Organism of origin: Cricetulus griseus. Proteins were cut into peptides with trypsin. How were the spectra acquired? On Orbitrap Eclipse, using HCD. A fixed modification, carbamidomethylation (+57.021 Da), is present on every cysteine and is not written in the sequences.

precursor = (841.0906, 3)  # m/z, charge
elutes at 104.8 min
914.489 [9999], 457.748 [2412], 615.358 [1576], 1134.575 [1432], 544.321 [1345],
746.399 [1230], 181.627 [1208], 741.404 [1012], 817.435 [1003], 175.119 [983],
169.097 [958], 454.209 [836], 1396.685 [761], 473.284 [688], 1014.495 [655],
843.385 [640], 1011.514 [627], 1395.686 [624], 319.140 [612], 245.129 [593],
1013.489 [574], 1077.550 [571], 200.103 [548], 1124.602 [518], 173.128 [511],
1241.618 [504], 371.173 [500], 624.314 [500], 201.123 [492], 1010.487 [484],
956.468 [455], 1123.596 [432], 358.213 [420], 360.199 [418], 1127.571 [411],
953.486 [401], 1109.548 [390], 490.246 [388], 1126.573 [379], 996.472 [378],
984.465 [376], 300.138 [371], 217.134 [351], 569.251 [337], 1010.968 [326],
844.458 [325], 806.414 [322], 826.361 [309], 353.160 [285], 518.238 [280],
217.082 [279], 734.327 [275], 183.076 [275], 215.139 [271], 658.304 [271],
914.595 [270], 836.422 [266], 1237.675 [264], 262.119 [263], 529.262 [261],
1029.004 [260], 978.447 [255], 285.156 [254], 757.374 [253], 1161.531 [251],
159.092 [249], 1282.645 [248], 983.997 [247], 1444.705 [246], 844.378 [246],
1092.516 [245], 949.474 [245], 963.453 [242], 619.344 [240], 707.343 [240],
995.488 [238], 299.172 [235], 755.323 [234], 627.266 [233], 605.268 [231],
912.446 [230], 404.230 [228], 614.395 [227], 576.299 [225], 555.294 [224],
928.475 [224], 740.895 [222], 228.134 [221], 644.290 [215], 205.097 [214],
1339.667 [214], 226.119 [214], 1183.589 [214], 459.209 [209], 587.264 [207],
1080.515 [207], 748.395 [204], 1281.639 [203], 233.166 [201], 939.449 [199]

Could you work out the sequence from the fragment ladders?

The precursor at m/z 841.0906 with charge 3+ has a neutral mass of 2520.250 Da.

y ions: C-terminus first, starting mass water plus a proton (19.018):
y1 175.119: +156.101 = R
y3 360.199: +185.080 = a gap, perhaps A + N, or G + Q
y4 473.284: +113.085 = L/I
y5 544.321: +71.037 = A
y6 615.358: +71.037 = A
y7 746.399: +131.041 = M
y8 817.435: +71.036 = A
y9 914.489: +97.054 = P
y10 1077.550: +163.061 = Y
y11 1134.575: +57.025 = G
y12 1281.639: +147.064 = F
y ion 1395.686: +114.047 = perhaps N, or G + G
Whole peptide (MH+) minus the last y ion: 1125.57 = residues not identified by this step

b series from the N-terminal end, starting value H+ (1.007):
b2 200.103: +199.096 = a gap, perhaps A + Q
b ion 529.262: +329.159 = residues not identified by this step
b ion 658.304: +129.042 = E
b ion 843.385: +185.081 = a gap, perhaps A + N, or G + Q
b ion 956.468: +113.083 = L/I
b ion 1013.489: +57.021 = G
b ion 1126.573: +113.084 = L/I
b ion 1183.589: +57.016 = G
b ion 1444.705: +261.116 = a gap, perhaps F + N

The complement of y 1281.639 lies 57.04 from b 1183.589: G

Together the steps give [gap 199.096][gap 329.159]E[gap 185.081]LGLGGFGYPAMAAL[gap 185.080]R, with each open stretch written as its mass. Each L may be isoleucine.

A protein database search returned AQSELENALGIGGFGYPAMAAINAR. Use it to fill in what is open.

AQ weighs 199.096, for the gap of 199.096.
SEL weighs 329.159, for the gap of 329.159.
NA weighs 185.080, for the gap of 185.081.
NA weighs 185.080, for the gap of 185.080.
Total: 2520.243 Da calculated, 2520.250 Da from the precursor.

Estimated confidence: 0.99
Assignments:
* 914.49 = y9+
* 457.75 = y9++
* 615.36 = y6+
* 1134.58 = y11+
* 544.32 = y5+
* 746.40 = y7+
* 817.44 = y8+
* 175.12 = y1+
* 169.10 = internal PA
* 1396.69 = y14+ isotope
* 473.28 = y4+
* 1014.50 = b10+ isotope
* 843.39 = b8+
* 1395.69 = y14+
* 319.14 = internal GGFG
* 1013.49 = b10+
* 1077.55 = y10+
* 200.10 = b2+
* 371.17 = internal PAMA
* 956.47 = b9+
* 360.20 = y3+
* 1127.57 = b11+ isotope
* 1109.55 = b11-NH3+
* 1126.57 = b11+
* 996.47 = b10-NH3+
* 300.14 = internal PAM
* 826.36 = b8-NH3+
* 217.08 = internal SE
* 183.08 = b2-NH3+
* 658.30 = b6+
* 262.12 = internal GGF
* 529.26 = b5+
* 285.16 = internal GIGG
* 1282.65 = y12+ isotope
* 1444.71 = b15+
* 995.49 = b10-H2O+
* 299.17 = internal NAL
* 755.32 = b7-NH3+
* 555.29 = internal PAMAAI
* 928.48 = a9+
* 228.13 = internal IN
* 205.10 = internal GF
* 1183.59 = b12+
* 459.21 = internal SELE
* 1281.64 = y12+
* 939.45 = b9-NH3+